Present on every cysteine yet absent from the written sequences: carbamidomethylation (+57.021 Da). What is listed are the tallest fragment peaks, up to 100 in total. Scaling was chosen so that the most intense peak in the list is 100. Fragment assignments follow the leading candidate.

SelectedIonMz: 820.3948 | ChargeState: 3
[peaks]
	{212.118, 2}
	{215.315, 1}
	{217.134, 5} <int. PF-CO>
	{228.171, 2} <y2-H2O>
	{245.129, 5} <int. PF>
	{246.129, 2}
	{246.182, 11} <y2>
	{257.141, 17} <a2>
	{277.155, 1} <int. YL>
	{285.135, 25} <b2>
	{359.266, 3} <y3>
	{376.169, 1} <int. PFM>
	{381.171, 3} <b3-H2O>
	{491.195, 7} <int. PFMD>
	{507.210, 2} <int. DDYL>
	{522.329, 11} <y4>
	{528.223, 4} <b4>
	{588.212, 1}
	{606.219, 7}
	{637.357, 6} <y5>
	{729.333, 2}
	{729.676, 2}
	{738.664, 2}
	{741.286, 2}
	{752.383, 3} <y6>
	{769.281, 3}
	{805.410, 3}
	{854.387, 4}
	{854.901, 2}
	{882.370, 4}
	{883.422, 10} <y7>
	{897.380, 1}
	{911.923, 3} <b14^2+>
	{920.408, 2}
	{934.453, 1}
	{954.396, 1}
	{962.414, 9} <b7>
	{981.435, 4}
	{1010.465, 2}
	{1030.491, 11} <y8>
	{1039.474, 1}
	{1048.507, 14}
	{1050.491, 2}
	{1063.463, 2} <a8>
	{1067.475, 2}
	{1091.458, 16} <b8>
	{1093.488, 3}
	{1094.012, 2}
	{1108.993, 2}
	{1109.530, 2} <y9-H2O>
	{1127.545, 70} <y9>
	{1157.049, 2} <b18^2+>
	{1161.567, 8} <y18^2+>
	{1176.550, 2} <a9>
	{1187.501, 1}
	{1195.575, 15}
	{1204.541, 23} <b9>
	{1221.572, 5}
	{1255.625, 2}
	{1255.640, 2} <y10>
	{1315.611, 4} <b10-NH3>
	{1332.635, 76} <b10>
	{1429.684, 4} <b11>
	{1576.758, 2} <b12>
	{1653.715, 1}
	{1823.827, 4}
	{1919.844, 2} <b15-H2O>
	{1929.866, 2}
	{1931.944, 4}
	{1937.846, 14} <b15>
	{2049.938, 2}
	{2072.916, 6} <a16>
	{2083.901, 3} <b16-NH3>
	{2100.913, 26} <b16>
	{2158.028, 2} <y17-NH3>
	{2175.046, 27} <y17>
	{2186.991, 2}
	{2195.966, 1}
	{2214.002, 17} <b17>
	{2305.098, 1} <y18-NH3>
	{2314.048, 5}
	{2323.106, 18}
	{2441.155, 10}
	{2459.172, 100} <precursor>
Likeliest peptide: HFNEYRDELKPFMDDYLVK
Certainty: near certain, 99%
Lower-ranked matches: none
Modified residues: none
Formula: C113H163N27O33S
Intensity explained: 79%
Cleavages seen: 15 of 18
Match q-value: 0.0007
Taxon: Danio rerio
Measured neutral mass: 2458.163 Da
Residues whose order the peaks leave open: N3-E4, Y5-D7

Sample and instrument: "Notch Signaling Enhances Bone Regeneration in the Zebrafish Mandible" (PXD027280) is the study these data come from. The material is from Danio rerio. Sample conditions: material: regenerating mandible tissue. The digesting enzyme was trypsin. Recorded on Q Exactive HF. Peaks come from MaxQuant's processed lists, in which most multiply charged fragments are given as 1+.